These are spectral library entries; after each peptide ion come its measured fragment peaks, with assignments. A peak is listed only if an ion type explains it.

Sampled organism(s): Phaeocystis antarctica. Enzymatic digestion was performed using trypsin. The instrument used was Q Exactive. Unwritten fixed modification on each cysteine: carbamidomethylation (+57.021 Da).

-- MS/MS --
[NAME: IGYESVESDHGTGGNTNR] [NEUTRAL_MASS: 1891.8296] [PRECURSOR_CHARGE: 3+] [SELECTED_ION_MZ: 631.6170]
m/z | intensité | attribution
136.076 | 100 | Y immonium
143.118 | 4 | a2
159.113 | 11 | internal SV-CO
171.113 | 15 | b2
175.119 | 14 | y1
187.108 | 8 | internal SV
193.097 | 29 | internal GY-CO
195.088 | 2 | internal HG
199.070 | 3 | internal ES-H2O
217.083 | 2 | internal ES
221.092 | 17 | internal GY
253.093 | 3 | internal DH
265.118 | 15 | internal YE-CO
289.161 | 4 | y2
293.113 | 15 | internal YE
298.140 | 8 | internal ESV-H2O
316.150 | 4 | internal ESV
334.175 | 4 | b3
350.134 | 10 | internal GYE
448.211 | 5 | y9-H2O^2+
457.215 | 17 | y9^2+
463.220 | 3 | b4
505.728 | 2 | y10-H2O^2+
514.725 | 3 | y10^2+
549.239 | 4 | y11-H2O^2+
558.243 | 10 | y11^2+
558.746 | 12 | y11^2+ iso1
561.279 | 3 | y5
613.760 | 15 | y12-H2O^2+
618.297 | 19 | y6
622.766 | 18 | y12^2+
672.298 | 11 | y13^2+
672.804 | 14 | y13^2+ iso1
706.808 | 8 | y14-H2O^2+
707.307 | 13 | y14-NH3^2+
715.815 | 39 | y14^2+
719.341 | 16 | y7
759.339 | 3 | y8-NH3
771.331 | 12 | y15-H2O^2+
771.836 | 16 | y15-NH3^2+
776.364 | 53 | y8
780.334 | 25 | y15^2+
780.836 | 31 | y15^2+ iso1
861.865 | 10 | y16^2+
881.384 | 9 | y17-H2O^2+
881.873 | 17 | y17-NH3^2+
890.381 | 41 | y17^2+
913.423 | 30 | y9
1028.455 | 10 | y10
1115.484 | 24 | y11
1226.502 | 4 | y12-H2O
1244.521 | 21 | y12
1430.612 | 7 | y14
Est. probability: 99%

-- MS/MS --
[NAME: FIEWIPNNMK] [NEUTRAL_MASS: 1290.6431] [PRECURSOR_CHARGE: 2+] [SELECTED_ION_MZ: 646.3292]
m/z | intensité | attribution
102.055 | 5 | E immonium
104.053 | 2 | M immonium
120.081 | 100 | F immonium
129.102 | 10 | y1-H2O
130.086 | 6 | y1-NH3
147.113 | 6 | y1
159.091 | 12 | W immonium
212.103 | 11 | internal PN
215.138 | 7 | internal IE-CO
229.093 | 2 | internal NN
233.164 | 97 | a2
243.134 | 7 | internal IE
261.160 | 30 | b2
278.154 | 2 | y2
288.134 | 5 | internal EW-CO
298.120 | 8 | internal EW-H2O
316.130 | 9 | internal EW
326.145 | 22 | internal PNN
375.167 | 2 | y3-NH3
390.201 | 13 | b3
392.197 | 9 | y3
457.185 | 10 | internal PNNM
489.209 | 2 | y4-NH3
506.235 | 8 | y4
548.283 | 1 | a4
576.278 | 4 | b4
586.264 | 16 | y5-NH3
603.292 | 91 | y5
716.373 | 15 | y6
902.458 | 7 | y7
1013.489 | 2 | y8-H2O
1031.508 | 8 | y8
Est. probability: 99%

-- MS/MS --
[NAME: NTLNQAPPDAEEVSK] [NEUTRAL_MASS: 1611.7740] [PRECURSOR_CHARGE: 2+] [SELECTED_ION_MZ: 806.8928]
m/z | intensité | attribution
129.102 | 3 | y1-H2O
147.112 | 1 | y1
188.103 | 6 | a2
198.088 | 5 | b2-H2O
216.097 | 18 | b2
228.134 | 2 | internal LN
234.144 | 4 | y2
243.108 | 8 | internal NQ
310.138 | 2 | internal PPD
311.170 | 10 | b3-H2O
314.146 | 3 | internal NQA
329.180 | 8 | b3
356.193 | 3 | internal LNQ
425.210 | 2 | b4-H2O
443.223 | 3 | b4
486.235 | 9 | y9^2+
510.220 | 3 | internal PPDAE
554.252 | 3 | b5-NH3
571.280 | 4 | b5
624.308 | 2 | b6-H2O
625.288 | 7 | b6-NH3
639.260 | 9 | internal PPDAEE
642.325 | 5 | b6
662.330 | 7 | y6
874.412 | 9 | y8
953.446 | 6 | y9-H2O
971.465 | 100 | y9
1042.504 | 18 | y10
1153.540 | 3 | y11-NH3
1284.607 | 3 | y12
Est. probability: 99%

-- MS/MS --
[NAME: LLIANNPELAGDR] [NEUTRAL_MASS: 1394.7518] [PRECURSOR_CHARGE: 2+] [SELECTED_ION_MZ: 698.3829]
m/z | intensité | attribution
102.055 | 10 | E immonium
112.087 | 5 | R-NH3 immonium
157.109 | 4 | y1-H2O
175.119 | 53 | y1
199.180 | 96 | a2
227.175 | 100 | b2
242.149 | 5 | internal LAG
244.092 | 6 | internal AGD
299.172 | 13 | internal IAN
340.259 | 16 | b3
347.167 | 12 | y3
418.205 | 13 | y4
531.286 | 16 | y5
660.329 | 4 | y6
757.385 | 91 | y7
871.425 | 22 | y8
968.441 | 4 | y9-NH3
985.468 | 41 | y9
1056.509 | 61 | y10
1169.600 | 27 | y11
Est. probability: 99%